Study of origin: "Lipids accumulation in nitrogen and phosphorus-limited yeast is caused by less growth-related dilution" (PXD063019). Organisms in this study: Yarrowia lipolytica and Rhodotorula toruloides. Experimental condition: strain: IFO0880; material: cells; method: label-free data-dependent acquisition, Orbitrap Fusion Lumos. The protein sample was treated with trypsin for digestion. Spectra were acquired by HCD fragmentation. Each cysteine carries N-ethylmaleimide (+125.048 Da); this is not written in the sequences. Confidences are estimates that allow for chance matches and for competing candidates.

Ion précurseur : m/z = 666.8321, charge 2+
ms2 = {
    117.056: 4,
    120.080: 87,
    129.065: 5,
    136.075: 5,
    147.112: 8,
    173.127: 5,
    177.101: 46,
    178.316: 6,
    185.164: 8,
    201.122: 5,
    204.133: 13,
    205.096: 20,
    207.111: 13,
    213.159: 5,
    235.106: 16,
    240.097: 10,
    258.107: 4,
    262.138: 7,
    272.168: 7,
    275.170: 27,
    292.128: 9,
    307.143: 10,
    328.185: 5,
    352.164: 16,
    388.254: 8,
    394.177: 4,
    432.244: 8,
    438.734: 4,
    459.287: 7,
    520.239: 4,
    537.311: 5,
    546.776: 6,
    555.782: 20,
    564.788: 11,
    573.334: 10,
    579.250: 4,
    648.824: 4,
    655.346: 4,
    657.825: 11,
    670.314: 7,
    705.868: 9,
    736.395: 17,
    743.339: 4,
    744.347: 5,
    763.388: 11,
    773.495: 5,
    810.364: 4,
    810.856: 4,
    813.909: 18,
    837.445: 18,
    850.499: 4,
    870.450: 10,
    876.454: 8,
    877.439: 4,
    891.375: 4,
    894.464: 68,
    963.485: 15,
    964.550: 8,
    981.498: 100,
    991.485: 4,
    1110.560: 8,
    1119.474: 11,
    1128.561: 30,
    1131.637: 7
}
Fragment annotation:
147.112 y1 +K
204.133 y2 +G
275.170 y3 +A
388.254 y4 +I
459.287 y5 +A
573.334 y6 +N
736.395 y7 +Y
837.445 y8 +T
894.464 y9 +G
981.498 y10 +S
1128.561 y11 +F
564.788 y11++
205.096 b2 +GF
352.164 b3 +F
876.454 y9-H2O
877.439 y9-NH3
438.734 y9-H2O++
963.485 y10-H2O
1110.560 y11-H2O
555.782 y11-H2O++
579.250 b6-H2O
177.101 a2
657.825 prec-H2O++
129.065 internal-AG
207.111 internal-FS-CO
235.106 internal-FS
292.128 internal-FSG
120.080 imm(F)
136.075 imm(Y)
Best match: GFFSGTYNAIAGK [almost certain, 99%]
Mods: none | Molecular formula: C62H89N15O18 | Bonds covered: 11 of 12 | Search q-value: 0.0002 | Observed mass: 1331.650 Da